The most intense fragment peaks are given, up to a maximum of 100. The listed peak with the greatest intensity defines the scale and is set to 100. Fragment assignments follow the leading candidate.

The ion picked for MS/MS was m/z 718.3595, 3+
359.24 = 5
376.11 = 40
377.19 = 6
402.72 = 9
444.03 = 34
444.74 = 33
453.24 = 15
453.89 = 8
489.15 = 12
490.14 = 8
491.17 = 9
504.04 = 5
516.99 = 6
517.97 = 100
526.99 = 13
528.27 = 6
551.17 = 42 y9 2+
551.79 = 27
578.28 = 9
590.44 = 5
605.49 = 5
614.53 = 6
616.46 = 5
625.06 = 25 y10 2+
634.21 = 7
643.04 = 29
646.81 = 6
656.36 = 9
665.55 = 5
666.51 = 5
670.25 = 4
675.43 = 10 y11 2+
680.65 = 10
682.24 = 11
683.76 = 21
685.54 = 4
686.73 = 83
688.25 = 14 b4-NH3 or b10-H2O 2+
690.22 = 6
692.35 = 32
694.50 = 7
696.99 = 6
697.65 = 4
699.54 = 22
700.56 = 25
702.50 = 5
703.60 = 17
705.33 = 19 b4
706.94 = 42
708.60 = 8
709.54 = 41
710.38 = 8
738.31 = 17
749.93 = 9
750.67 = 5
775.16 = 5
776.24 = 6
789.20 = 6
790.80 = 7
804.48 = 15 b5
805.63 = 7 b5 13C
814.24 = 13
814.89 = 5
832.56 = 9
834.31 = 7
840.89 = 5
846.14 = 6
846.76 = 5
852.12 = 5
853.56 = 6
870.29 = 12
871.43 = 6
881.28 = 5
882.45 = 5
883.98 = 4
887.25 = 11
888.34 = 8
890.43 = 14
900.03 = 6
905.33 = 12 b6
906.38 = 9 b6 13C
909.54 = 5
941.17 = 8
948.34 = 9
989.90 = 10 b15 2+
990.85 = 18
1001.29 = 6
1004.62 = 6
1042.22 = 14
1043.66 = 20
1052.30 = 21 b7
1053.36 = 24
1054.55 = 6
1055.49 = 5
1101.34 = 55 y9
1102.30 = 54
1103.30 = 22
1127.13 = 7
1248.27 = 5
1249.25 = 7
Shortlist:
* (+229.16)-SYPQVTFPEDDEEIVR, probability 0.90
Modifications: a TMT 6/10/11-plex tag on the N-terminus
Formula: C93[13C]4H146N21[15N]O33
Calculated mass: 2152.0527 Da
Precursor error: +1.8 ppm
Share of listed intensity explained: 17%
Source protein: Sprouty-related, EVH1 domain-containing protein 2 (Spred2, Q924S7)
Protein positions: 197-212
Order not shown by the fragments: S1-Q4, P8-V15

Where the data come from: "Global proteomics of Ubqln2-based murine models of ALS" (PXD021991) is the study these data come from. Species listed for the study: Homo sapiens and Mus musculus. Experimental condition: material: hippocampus; tmt channels: Ubqln2 knockout and wild type littermates mixed; method: TMT10-plex SPS-MS3, Orbitrap Fusion; fraction: 8. Proteins were digested with trypsin. Tandem mass spectra were obtained by CID. MS2 resolution: low (0.5 m/z tolerance).